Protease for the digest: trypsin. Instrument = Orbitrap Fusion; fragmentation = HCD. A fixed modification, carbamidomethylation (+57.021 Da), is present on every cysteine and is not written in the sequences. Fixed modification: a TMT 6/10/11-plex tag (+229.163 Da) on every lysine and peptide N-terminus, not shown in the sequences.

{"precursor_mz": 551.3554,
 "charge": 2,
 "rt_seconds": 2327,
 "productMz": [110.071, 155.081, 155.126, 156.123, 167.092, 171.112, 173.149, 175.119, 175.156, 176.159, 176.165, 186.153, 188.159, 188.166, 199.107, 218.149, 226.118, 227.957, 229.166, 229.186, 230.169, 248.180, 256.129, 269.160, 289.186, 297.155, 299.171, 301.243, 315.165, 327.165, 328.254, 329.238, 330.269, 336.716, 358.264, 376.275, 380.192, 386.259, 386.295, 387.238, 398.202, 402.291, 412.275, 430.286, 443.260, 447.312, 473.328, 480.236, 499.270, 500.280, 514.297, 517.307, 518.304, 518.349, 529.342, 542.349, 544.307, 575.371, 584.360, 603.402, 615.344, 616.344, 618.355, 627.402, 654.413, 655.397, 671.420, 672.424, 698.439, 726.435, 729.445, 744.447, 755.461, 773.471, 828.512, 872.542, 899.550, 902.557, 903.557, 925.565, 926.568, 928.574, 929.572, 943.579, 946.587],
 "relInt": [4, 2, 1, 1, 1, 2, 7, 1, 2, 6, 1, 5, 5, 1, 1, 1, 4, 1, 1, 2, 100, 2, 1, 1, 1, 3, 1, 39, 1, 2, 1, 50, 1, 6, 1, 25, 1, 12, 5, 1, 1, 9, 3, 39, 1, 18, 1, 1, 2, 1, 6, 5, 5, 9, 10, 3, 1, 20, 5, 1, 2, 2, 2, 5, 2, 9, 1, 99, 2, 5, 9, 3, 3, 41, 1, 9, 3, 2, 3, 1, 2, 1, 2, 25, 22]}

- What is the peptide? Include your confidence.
  1) VTPGAAK: very high, 99%

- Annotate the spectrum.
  {"cleaved tag": 230.169, "y5": 672.424, "b1": 329.238, "y6": 773.471, "b2": 430.286, "a1": 301.243, "y1": 376.275, "y4": 575.371, "y2": 447.312, "a2": 402.291, "b5": 655.397, "y3": 518.349, "y5++": 336.716, "b6": 726.435, "a5": 627.402, "b4": 584.360, "int. PGA": 226.118, "int. PGAA": 297.155, "b2-H2O": 412.275, "precursor-H2O++": 542.349, "y6-H2O": 755.461, "int. TP-CO": 171.112, "int. PG": 155.081, "a6": 698.439, "int. TPGA": 327.165, "int. TP": 199.107, "int. TPG": 256.129, "y6++": 387.238, "y1-H2O": 358.264}

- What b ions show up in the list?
  b1, b2, b4, b5 and b6.

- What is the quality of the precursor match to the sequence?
  Error +0.3 ppm vs. calculated m/z 551.3552.

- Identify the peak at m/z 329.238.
  At m/z 329.238: b1, corresponding to the first residue (V), charge 1+.

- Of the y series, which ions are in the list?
  y1, y2, y3, y4, y5 and y6.